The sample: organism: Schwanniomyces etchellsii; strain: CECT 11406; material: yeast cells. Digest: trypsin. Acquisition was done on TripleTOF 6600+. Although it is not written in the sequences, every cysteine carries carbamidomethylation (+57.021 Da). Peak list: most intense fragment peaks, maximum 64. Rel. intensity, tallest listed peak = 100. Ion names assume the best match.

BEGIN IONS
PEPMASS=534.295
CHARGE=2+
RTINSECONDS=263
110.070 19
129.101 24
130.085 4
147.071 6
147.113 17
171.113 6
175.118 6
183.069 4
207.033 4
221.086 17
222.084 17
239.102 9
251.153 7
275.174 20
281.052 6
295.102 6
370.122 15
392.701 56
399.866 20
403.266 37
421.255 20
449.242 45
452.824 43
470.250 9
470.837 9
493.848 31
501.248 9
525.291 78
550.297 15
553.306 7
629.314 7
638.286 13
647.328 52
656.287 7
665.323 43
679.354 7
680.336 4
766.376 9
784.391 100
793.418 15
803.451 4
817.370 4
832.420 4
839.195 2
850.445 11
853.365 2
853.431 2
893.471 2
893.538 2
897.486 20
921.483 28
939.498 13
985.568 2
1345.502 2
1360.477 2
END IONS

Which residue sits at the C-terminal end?
K, lysine.

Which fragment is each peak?
y_7	784.391
precursor-H2O++	525.291
y_7++	392.701
y_6	647.328
y_8++	449.242
b_6	665.323
y_4	403.266
b_9	921.483
y_1-H2O	129.101
y_8	897.486
y_3	275.174
b_4	421.255
immonium H	110.070
y_1	147.113
b_7	793.418
b_5	550.297
b_8	850.445
y_7-H2O	766.376
b_2	171.113
y_1-NH3	130.085
b_8-H2O	832.420

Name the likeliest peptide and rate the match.
GLIHEDKGAK, probability 99%

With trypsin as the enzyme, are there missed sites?
n = 1; after K7.

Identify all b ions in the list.
b2, b4, b5, b6, b7, b8 and b9.